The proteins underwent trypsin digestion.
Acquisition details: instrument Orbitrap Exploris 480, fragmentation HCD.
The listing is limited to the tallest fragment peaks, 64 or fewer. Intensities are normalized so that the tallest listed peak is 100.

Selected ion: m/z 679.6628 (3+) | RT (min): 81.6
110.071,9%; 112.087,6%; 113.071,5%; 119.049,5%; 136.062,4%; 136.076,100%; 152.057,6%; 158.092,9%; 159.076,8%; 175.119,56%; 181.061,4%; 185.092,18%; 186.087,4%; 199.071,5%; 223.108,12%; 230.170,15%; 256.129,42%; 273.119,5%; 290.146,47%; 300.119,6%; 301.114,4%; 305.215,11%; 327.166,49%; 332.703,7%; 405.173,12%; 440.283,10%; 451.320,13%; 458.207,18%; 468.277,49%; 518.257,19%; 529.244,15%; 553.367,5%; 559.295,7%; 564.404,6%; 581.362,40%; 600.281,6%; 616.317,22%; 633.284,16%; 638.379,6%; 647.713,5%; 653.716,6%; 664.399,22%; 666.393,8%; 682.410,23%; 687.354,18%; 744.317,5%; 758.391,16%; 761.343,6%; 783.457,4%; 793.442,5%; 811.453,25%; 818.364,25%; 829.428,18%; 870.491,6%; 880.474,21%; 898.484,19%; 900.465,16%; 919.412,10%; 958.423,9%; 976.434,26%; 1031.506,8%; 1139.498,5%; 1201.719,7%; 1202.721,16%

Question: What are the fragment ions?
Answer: Imm-R-NH3 = 112.087, Imm-Y = 136.076, y1-NH3 = 158.092, int. GT = 159.076, y1 = 175.119, int. GQ = 186.087, y2-NH3 = 273.119, y2 = 290.146, int. GQD = 301.114, tag ion = 305.215, y3 = 405.173, a1 = 440.283, b1 = 468.277, y4 = 518.257, a2 = 553.367, b2 = 581.362, y5 = 633.284, b3-H2O = 664.399, b3 = 682.410, y6-NH3 = 744.317, y6 = 761.343, a4 = 783.457, b4-H2O = 793.442, b4 = 811.453, y7 = 818.364, a5 = 870.491, b5-H2O = 880.474, b5 = 898.484, y8 = 919.412, y9-H2O = 958.423, y9 = 976.434, y10 = 1139.498

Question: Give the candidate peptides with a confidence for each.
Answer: (+304.21)-YLTESYGTGQDIDDR (99%)

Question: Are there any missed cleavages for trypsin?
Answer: None present.

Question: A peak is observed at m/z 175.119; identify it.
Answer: The identity of the m/z 175.119 peak is y1: the last residue (R), charge 1+.

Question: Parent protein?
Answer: Unconventional myosin-VI (MYO6, Q9UM54), residues 167 to 181.